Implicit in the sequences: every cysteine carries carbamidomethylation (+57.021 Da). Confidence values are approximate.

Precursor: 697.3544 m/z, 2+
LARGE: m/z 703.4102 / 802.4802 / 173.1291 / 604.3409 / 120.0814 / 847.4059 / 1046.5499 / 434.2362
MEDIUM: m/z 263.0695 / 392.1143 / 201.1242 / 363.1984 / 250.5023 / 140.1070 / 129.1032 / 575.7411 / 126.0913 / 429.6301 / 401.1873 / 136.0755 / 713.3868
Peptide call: SLM[+15.9949]DEVVK[+42.0106]ATSR
How sure: 99%
Close rivals: nothing close
Mods: oxidation on M3 and acetylation on K8; Chemical formula: C57H100N16O22S; Theoretical neutral mass: 1392.6919 Da; Mass error: +1.7 ppm; Intensity explained: 64%; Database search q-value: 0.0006
Annotated peaks: 126.0913 (immonium K(ac)-NH3) | 173.1291 (a2+) | 201.1242 (b2+) | 263.0695 (internal-M[+15.9949]D) | 363.1984 (y3+) | 392.1143 (internal-M[+15.9949]DE) | 434.2362 (y4+) | 604.3409 (y5+) | 703.4102 (y6+) | 802.4802 (y7+) | 1046.5499 (y9+)

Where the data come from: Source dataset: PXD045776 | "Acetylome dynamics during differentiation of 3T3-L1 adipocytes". In terms of species, the sample is from Mus musculus. The peptides come from proteins digested with trypsin. The measurements were made on Q Exactive HF.